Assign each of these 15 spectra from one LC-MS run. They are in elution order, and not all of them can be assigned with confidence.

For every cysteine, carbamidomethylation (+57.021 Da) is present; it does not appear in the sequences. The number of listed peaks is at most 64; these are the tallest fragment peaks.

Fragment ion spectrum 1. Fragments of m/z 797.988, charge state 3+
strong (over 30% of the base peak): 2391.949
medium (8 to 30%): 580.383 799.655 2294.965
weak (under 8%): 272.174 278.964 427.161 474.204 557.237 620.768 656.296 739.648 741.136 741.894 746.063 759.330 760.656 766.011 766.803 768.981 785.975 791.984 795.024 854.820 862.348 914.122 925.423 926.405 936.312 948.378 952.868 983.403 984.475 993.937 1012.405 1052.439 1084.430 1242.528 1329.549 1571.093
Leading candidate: SHSDASVGSHSSTESEHGSSS[Phospho]PR - toss-up; or SHSDASVGSHSSTESEHGS[Phospho]SSPR - long shot; or SHSDASVGSHSSTESEHGSS[Phospho]SPR - long shot; or SHSDASVGSHSSTES[Phospho]EHGSSSPR - long shot
From protein: Dynamin-binding protein (DNMBP, Q6XZF7); Location: 1351-1373; Measured neutral mass: 2390.942 Da
Explained peaks (best match): 272.174 [y2]; 854.820 [y16 2+]; 983.403 [y19 2+]; 1084.430 [y21 2+]; 768.981 [y22 3+]; 427.161 [b4]; 1052.439 [b11]; 620.768 [b13 2+]; 925.423 [y9-H3PO4]; 1242.528 [y12-H3PO4]; 1329.549 [y13-H3PO4]; 474.204 [b10-H2O 2+]; 791.984 [p-H2O 3+]; 2391.949 [p]

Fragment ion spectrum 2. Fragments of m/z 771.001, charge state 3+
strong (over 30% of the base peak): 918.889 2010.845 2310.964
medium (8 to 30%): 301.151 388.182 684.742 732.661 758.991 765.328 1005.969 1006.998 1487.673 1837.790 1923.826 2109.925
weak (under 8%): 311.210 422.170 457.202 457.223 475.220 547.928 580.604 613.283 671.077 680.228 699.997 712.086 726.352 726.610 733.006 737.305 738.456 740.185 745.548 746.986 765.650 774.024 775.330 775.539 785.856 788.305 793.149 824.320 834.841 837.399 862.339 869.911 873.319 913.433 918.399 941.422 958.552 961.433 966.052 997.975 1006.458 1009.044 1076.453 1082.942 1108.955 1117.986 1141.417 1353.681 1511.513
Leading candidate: SNVSSPAT[Phospho]PTASSSSSTT[Phospho]PTRK - long shot; or SNVSSPAT[Phospho]PTASSSSS[Phospho]TTPTRK - long shot; or SNVSSPAT[Phospho]PTASSSSST[Phospho]TPTRK - long shot; or SNVSSPAT[Phospho]PTASSSS[Phospho]STTPTRK - long shot
Measured neutral mass: 2309.981 Da
Explained peaks (best match): 1487.673 [y14]; 834.841 [y15 2+]; 918.889 [y17 2+]; 1923.826 [y18]; 2010.845 [y19]; 2109.925 [y20]; 301.151 [b3]; 388.182 [b4]; 475.220 [b5]; 824.320 [b8]; 1082.942 [b21 2+]; 785.856 [y15-H3PO4 2+]; 869.911 [y17-H3PO4 2+]; 913.433 [y18-H3PO4 2+]; 1006.458 [y20-H3PO4 2+]; 457.202 [b5-H2O]; 726.352 [b8-H3PO4]; 765.328 [p-NH3 3+]

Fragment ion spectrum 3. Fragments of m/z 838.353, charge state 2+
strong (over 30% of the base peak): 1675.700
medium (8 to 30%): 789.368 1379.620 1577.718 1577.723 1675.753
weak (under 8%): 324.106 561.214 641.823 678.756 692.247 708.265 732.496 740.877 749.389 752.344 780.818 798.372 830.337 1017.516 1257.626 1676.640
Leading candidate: RS[Phospho]PAS[Phospho]PSQAPYAQR - toss-up
Measured neutral mass: 1674.691 Da
Explained peaks: 1017.516 [y9]; 324.106 [b2]; 561.214 [b5-H3PO4]; 678.756 [b12-NH3 2+]; 789.368 [p-H3PO4 2+]; 1675.700 [p]

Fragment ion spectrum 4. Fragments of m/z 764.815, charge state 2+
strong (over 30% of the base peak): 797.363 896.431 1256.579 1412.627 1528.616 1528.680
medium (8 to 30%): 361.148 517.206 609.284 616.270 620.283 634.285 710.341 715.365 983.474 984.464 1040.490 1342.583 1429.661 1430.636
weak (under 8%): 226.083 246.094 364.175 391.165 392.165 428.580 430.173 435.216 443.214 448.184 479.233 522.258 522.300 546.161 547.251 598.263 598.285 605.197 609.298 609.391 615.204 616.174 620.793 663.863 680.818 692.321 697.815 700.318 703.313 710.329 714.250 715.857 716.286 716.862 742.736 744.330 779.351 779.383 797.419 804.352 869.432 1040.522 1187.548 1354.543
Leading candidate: SSS[Phospho]FGSVSTSSNSSK - very likely; or S[Phospho]SSFGSVSTSSNSSK - long shot; or SS[Phospho]SFGSVSTSSNSSK - long shot
Backbone bonds with an ion: 10 of 14; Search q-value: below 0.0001; From protein: Sorting nexin-16 (SNX16, P57768); Location: 27-41; Measured neutral mass: 1527.615 Da
Explained peaks (best match): 435.216 [y4]; 522.258 [y5]; 609.284 [y6]; 710.329 [y7]; 797.363 [y8]; 896.431 [y9]; 983.474 [y10]; 1040.490 [y11]; 1187.548 [y12]; 1354.543 [y13]; 546.161 [b5]; 692.321 [y7-H2O]; 779.351 [y8-H2O]; 1256.579 [y13-H3PO4]; 391.165 [b4-H3PO4]; 448.184 [b5-H3PO4]; 634.285 [b7-H3PO4]; 714.250 [b7-H2O]; 1528.616 [p]

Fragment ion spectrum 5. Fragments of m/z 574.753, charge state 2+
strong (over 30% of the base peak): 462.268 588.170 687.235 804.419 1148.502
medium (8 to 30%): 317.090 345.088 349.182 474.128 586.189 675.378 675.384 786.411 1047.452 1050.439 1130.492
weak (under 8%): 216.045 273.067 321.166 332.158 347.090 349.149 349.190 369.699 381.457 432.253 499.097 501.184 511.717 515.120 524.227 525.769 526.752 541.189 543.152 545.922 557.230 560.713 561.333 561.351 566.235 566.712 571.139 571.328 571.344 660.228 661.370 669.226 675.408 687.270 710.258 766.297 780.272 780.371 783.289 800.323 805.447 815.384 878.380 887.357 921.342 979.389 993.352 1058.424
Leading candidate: TY[Phospho]ENVLSSR - near certain
Backbone bonds with an ion: 7 of 8; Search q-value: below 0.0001; From protein: Coiled-coil domain-containing protein 14 (CCDC14, Q49A88); Location: 723-731; Measured neutral mass: 1147.491 Da
Explained peaks: 349.182 [y3]; 462.268 [y4]; 561.333 [y5]; 675.378 [y6]; 804.419 [y7]; 1047.452 [y8]; 524.227 [y8 2+]; 345.088 [b2]; 474.128 [b3]; 588.170 [b4]; 687.235 [b5]; 800.323 [b6]; 887.357 [b7]; 332.158 [y3-NH3]; 786.411 [y7-H2O]; 571.139 [b4-NH3]; 669.226 [b5-H2O]; 783.289 [b6-NH3]; 317.090 [a2]; 525.769 [p-H3PO4 2+]; 566.235 [p-NH3 2+]; 1148.502 [p]; 586.189 [int. Y[Phospho]ENV]

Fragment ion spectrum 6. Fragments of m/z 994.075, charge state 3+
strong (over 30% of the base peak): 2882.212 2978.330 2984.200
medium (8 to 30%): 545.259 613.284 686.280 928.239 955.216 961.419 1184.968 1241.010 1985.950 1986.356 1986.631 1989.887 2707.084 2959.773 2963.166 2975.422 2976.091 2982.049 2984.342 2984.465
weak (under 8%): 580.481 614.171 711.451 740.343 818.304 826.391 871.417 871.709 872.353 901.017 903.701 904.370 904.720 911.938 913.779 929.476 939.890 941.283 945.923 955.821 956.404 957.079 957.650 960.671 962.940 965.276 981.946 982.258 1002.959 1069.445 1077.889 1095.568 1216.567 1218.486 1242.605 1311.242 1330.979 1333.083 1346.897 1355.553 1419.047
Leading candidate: DSAPELNVS[Phospho]SS[Phospho]ETEEDKEEAKPDGEK - long shot; or DSAPELNVSS[Phospho]S[Phospho]ETEEDKEEAKPDGEK - long shot; or DSAPELNVS[Phospho]S[Phospho]SETEEDKEEAKPDGEK - long shot; or DSAPELNVS[Phospho]SSET[Phospho]EEDKEEAKPDGEK - long shot
Measured neutral mass: 2979.203 Da
Explained peaks (best match): 545.259 [y5]; 1077.889 [y18 2+]; 1241.010 [y21 2+]; 2707.084 [y23]; 613.284 [b6]; 826.391 [b8]; 1218.486 [b21 2+]; 961.419 [p-H3PO4 3+]

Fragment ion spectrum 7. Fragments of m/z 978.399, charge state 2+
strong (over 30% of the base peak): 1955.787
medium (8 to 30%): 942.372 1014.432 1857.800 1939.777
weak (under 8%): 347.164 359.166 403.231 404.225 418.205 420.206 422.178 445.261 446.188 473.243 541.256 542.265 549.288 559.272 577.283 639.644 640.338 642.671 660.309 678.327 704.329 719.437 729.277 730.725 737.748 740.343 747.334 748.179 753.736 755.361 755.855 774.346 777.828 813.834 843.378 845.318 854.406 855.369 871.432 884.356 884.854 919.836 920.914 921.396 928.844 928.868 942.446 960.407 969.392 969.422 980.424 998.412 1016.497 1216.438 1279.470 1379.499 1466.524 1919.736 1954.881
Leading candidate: STLTSSYNCPS[Phospho]PYADGR - near certain
Backbone bonds with an ion: 10 of 16; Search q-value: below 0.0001; From protein: Cadherin EGF LAG seven-pass G-type receptor 2 (CELSR2, Q9HCU4); Location: 2638-2654; Measured neutral mass: 1954.783 Da
Explained peaks: 347.164 [y3]; 418.205 [y4]; 678.327 [y6]; 845.318 [y7]; 942.372 [y8]; 1216.438 [y10]; 1379.499 [y11]; 1466.524 [y12]; 884.356 [y15 2+]; 577.283 [b6]; 740.343 [b7]; 854.406 [b8]; 1014.432 [b9]; 660.309 [y6-H2O]; 747.334 [y7-H3PO4]; 559.272 [b6-H2O]; 549.288 [a6]; 969.392 [p-H2O 2+]; 1955.787 [p]; 884.854 [y15 2+ isotope]

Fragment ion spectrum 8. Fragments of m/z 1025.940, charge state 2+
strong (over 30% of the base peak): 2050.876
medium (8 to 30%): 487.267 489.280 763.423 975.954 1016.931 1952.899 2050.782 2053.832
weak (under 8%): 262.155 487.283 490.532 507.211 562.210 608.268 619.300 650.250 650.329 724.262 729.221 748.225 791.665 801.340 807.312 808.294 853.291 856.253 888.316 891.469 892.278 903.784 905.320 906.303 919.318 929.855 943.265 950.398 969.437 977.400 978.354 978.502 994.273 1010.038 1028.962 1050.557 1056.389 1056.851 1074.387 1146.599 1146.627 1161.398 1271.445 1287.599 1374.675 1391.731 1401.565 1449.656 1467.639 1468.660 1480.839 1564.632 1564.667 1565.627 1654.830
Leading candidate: SGSSSSS[Phospho]SGTPASQLYPQSR - long shot; or SGSSS[Phospho]SSSGTPASQLYPQSR - long shot; or SGSSSS[Phospho]SSGTPASQLYPQSR - long shot; or S[Phospho]GSSSSSSGTPASQLYPQSR - long shot
Measured neutral mass: 2049.865 Da
Explained peaks (best match): 262.155 [y2]; 487.267 [y4]; 650.329 [y5]; 763.423 [y6]; 891.469 [y7]; 978.502 [y8]; 1146.599 [y10]; 1401.565 [b15]; 1564.632 [b16]; 1374.675 [y13-NH3]; 562.210 [b7-H3PO4]; 729.221 [b8-H2O]; 807.312 [b10-H3PO4]; 1271.445 [b14-NH3]; 1016.931 [p-H2O 2+]; 2050.876 [p]; 1565.627 [b16 isotope]

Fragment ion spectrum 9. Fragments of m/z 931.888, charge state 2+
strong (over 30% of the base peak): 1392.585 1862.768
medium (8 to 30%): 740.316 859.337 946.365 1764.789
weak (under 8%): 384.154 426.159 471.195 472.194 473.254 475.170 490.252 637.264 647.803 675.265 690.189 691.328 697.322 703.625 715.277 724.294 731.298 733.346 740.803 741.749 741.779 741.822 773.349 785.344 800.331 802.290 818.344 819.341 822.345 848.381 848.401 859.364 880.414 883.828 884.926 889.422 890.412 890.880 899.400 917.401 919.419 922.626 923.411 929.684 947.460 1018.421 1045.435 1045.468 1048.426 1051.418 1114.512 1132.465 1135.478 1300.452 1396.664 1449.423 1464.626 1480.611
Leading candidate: GYYSPYSVSGSGSTAGS[Phospho]R - likely; or GYYSPYSVSGSGST[Phospho]AGSR - long shot; or GYYSPYSVSGSGS[Phospho]TAGSR - long shot
From protein: Plectin (PLEC, Q15149); Location: 4610-4627; Measured neutral mass: 1861.761 Da
Explained peaks (best match): 715.277 [y7]; 859.337 [y9]; 946.365 [y10]; 1045.435 [y11]; 1132.465 [y12]; 1392.585 [y14]; 740.316 [y15 2+]; 384.154 [b3]; 471.195 [b4]; 731.298 [b6]; 818.344 [b7]; 917.401 [b8]; 1464.626 [b15]; 473.254 [y5-H3PO4]; 848.381 [y10-H3PO4]; 947.460 [y11-H3PO4]; 647.803 [y14-H3PO4 2+]; 691.328 [y15-H3PO4 2+]; 800.331 [b7-H2O]; 899.400 [b8-H2O]; 1862.768 [p]

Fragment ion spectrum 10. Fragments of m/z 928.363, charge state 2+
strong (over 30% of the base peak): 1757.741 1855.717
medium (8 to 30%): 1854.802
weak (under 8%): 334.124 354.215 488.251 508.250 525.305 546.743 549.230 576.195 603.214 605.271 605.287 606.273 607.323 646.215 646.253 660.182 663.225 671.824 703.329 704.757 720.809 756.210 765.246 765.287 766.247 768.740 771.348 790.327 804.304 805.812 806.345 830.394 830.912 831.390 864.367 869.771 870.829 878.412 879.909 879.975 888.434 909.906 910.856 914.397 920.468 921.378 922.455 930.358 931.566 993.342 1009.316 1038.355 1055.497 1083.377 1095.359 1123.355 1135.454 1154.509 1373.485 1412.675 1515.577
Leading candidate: TFS[Phospho]FSDDENKPPS[Phospho]PK - likely; or TFSFS[Phospho]DDENKPPS[Phospho]PK - long shot
From protein: Scm-like with four MBT domains protein 1 (SFMBT1, Q9UHJ3); Location: 763-777; Measured neutral mass: 1854.711 Da
Explained peaks (best match): 605.271 [y5]; 720.809 [y12 2+]; 804.304 [y13 2+]; 765.246 [b6]; 1009.316 [b8]; 1123.355 [b9]; 830.394 [y7-NH3]; 671.824 [y12-H3PO4 2+]; 1095.359 [a9]; 1855.717 [p]

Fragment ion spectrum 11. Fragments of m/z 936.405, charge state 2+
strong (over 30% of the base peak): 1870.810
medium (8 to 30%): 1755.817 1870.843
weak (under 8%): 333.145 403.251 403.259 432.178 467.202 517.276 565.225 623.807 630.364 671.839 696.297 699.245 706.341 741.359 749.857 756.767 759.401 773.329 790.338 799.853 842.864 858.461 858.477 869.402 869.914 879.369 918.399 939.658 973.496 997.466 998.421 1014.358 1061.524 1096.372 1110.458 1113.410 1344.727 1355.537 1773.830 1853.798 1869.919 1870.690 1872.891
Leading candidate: TSSSS[Phospho]PANSDVEIDGIGR - very likely
Backbone bonds with an ion: 6 of 17; From protein: Zinc finger C3H1 domain-containing protein (ZFC3H1, O60293); Location: 801-818; Measured neutral mass: 1870.795 Da
Explained peaks: 517.276 [y5]; 630.364 [y6]; 759.401 [y7]; 858.461 [y8]; 973.496 [y9]; 671.839 [y13 2+]; 1014.358 [b10]; 1113.410 [b11]; 1355.537 [b13]; 706.341 [y14-H3PO4 2+]; 749.857 [y15-H3PO4 2+]; 790.338 [y15-NH3 2+]; 432.178 [b5-H3PO4]; 1096.372 [b11-NH3]

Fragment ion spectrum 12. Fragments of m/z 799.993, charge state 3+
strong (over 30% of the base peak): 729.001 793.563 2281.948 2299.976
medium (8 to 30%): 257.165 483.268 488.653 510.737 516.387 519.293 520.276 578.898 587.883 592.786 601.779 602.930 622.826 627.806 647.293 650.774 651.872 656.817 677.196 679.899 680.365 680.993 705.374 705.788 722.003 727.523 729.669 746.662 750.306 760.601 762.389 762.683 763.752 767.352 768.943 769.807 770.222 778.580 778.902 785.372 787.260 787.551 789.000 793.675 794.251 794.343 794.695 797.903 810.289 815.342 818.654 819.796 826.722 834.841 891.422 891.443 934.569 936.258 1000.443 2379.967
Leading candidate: QDKPM[Oxidation]DTS[Phospho]VLS[Phospho]EEGGEPFQK - toss-up; or QDKPM[Oxidation]DT[Phospho]SVLS[Phospho]EEGGEPFQK - long shot
From protein: TP53-binding protein 1 (TP53BP1, Q12888); Location: 388-407; Measured neutral mass: 2396.957 Da
Explained peaks (best match): 519.293 [y4]; 762.389 [y7]; 891.422 [y8]; 510.737 [y9 2+]; 650.774 [y11 2+]; 601.779 [y11-H3PO4 2+]; 1000.443 [b9-H3PO4]; 769.807 [b13-H3PO4 2+]; 810.289 [b13-NH3 2+]

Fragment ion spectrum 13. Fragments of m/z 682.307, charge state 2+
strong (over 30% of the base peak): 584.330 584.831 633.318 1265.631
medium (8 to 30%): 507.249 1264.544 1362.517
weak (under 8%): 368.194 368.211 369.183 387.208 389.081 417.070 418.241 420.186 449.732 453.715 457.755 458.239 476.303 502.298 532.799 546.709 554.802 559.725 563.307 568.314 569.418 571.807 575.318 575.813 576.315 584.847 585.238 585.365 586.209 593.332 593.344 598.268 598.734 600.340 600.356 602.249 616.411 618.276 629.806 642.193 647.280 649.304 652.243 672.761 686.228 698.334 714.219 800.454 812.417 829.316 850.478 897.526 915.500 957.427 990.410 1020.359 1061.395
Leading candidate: AS[Phospho]INSLLS[Phospho]DKR - near certain
Backbone bonds with an ion: 5 of 10; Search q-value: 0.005; From protein: Copper-transporting ATPase 1 (ATP7A, Q04656); Location: 1462-1472; Measured neutral mass: 1362.599 Da
Explained peaks: 418.241 [y3]; 585.238 [y4]; 698.334 [y5]; 449.732 [y7 2+]; 1061.395 [b9]; 600.340 [y5-H3PO4]; 800.454 [y7-H3PO4]; 457.755 [y8-H3PO4 2+]; 368.194 [b4-H3PO4]; 568.314 [b6-H3PO4]; 633.318 [p-H3PO4 2+]

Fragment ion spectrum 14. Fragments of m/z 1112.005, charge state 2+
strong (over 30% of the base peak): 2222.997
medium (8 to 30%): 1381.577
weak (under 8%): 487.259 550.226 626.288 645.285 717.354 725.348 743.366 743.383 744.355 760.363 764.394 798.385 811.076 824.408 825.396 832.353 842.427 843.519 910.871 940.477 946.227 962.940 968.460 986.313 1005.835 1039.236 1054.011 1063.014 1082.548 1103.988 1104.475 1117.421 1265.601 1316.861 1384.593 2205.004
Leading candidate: ASEIDQVVPAAQSS[Phospho]PINCEK - likely; or ASEIDQVVPAAQS[Phospho]SPINCEK - long shot
From protein: Ubiquitin carboxyl-terminal hydrolase 1 (USP1, O94782); Location: 54-73; Measured neutral mass: 2221.995 Da
Explained peaks (best match): 550.226 [y4]; 760.363 [y6]; 1381.577 [y12]; 968.460 [y17 2+]; 743.366 [b7]; 842.427 [b8]; 626.288 [b6-H2O]; 725.348 [b7-H2O]; 824.408 [b8-H2O]; 825.396 [b8-NH3]; 1063.014 [p-H3PO4 2+]; 2222.997 [p]

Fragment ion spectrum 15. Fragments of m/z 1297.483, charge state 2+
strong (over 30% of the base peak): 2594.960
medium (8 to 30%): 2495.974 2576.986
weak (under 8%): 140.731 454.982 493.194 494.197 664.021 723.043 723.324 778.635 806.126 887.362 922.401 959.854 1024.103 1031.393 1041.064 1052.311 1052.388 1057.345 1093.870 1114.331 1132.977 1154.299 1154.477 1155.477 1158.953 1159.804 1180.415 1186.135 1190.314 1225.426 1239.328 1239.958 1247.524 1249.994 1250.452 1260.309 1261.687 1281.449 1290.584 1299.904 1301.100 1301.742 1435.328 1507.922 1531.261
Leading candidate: DYDVY[Phospho]SDNDICSQESEDNFAK - likely; or DYDVYS[Phospho]DNDICSQESEDNFAK - long shot
From protein: Zinc finger CCCH domain-containing protein 8 (ZC3H8, Q8N5P1); Location: 72-92; Measured neutral mass: 2592.951 Da
Explained peaks (best match): 723.324 [y6]; 1154.477 [y10]; 1239.958 [y20 2+]; 493.194 [b4]; 1052.311 [b8]; 1155.477 [y10 isotope]

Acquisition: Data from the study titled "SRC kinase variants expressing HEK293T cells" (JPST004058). The sample originates from Homo sapiens. Sample details: strain: HEK293T; material: cell lysate; extract: TiO2 phosphopeptide enrichment. The enzyme used for digestion was trypsin.